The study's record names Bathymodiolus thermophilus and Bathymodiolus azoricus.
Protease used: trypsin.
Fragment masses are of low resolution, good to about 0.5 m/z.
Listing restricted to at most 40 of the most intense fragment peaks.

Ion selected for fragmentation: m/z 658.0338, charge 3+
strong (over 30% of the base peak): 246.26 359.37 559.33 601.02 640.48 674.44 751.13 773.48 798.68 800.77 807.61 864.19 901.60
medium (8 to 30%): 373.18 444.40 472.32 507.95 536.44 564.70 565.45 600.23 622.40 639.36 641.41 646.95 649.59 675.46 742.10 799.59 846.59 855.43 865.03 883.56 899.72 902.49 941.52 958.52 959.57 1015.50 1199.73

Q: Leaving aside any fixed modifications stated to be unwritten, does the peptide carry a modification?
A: None to report.

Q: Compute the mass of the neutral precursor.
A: (m/z − 1.00728) × 3 = 1971.080 Da.

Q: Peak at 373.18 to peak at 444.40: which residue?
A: Peak-to-peak difference 71.22; matches alanine (A), residue mass 71.04.

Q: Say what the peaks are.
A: y2+ 246.26, y3+ 359.37, y4+ 472.32, y5+ 559.33, y6+ 674.44, y7+ 773.48, y9+ 901.60, y10++ 507.95, y15++ 800.77, b4+ 373.18, b5+ 444.40, b9+ 958.52, b10++ 536.44, b12+ 1199.73, b12++ 600.23, b15++ 751.13, b16++ 807.61, b17++ 864.19, b18++ 899.72, b9-NH3+ 941.52, b15-H2O++ 742.10, b16-H2O++ 798.68, y11++ or b11++ 564.70, y9-H2O+ or y17-H2O++ 883.56, y6+ iso1 675.46, y9+ iso1 902.49

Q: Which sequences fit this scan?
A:
1. STAIANTWIIGAVDSILAR [0.99]

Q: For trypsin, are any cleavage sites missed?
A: No, none.

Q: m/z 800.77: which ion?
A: The ion at m/z 800.77 is y15++, corresponding to the last 15 residues (ANTWIIGAVDSILAR), charge 2+.